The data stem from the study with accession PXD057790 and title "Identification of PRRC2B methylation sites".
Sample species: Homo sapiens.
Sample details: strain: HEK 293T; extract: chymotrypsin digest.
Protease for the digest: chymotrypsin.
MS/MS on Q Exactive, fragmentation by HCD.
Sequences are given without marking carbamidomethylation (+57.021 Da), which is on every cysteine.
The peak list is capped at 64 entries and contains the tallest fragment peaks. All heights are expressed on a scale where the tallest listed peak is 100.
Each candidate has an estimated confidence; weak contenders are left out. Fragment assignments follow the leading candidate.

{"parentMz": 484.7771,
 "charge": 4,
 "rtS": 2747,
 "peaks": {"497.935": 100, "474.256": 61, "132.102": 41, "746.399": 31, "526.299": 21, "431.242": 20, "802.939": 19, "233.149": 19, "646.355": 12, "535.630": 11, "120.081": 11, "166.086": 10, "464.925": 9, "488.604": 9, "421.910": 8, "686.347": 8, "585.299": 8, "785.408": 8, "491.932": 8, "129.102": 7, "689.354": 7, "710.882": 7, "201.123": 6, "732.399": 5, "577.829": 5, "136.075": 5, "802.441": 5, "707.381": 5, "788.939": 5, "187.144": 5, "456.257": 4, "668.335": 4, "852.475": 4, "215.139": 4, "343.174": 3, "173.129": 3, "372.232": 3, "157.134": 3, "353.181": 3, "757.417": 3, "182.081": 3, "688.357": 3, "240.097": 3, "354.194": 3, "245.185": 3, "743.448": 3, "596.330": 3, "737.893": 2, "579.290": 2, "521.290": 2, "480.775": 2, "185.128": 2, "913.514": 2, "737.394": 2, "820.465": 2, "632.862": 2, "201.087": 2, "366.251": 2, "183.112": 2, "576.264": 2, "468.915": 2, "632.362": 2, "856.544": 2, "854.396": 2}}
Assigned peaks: 132.102 y1 +L, 233.149 y2 +T, 343.174 b3 +RGE, 456.257 b4 +I, 585.299 b5 +E, 686.347 b6 +T, 785.408 b7 +V, 913.514 b8 +K, 521.290 b9(2+) +Q, 577.829 b10(2+) +L, 646.355 b11(2+) +H, 431.242 b11(3+), 710.882 b12(2+) +E, 474.256 b12(3+), 746.399 b13(2+) +A, 497.935 b13(3+), 802.939 b14(2+) +I, 535.630 b14(3+), 852.475 b15(2+) +V, 215.139 y2-H2O, 668.335 b6-H2O, 737.394 b13-H2O(2+), 757.417 a7, 157.134 int AI-CO, 173.129 int TV-CO, 183.112 int TV-H2O, 185.128 int AI, 201.087 int EA, 201.123 int TV, 737.893 b13-H2O(2+)+i
Potential peptides:
* RGEIETVKQLHEAIVTL (99%)
Formula: C85H146N24O27
Precursor mass error: +0.2 ppm
Matched intensity: 71%
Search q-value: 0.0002
Neutral mass: 1935.079 Da
Stretches of unproven order: R1-E3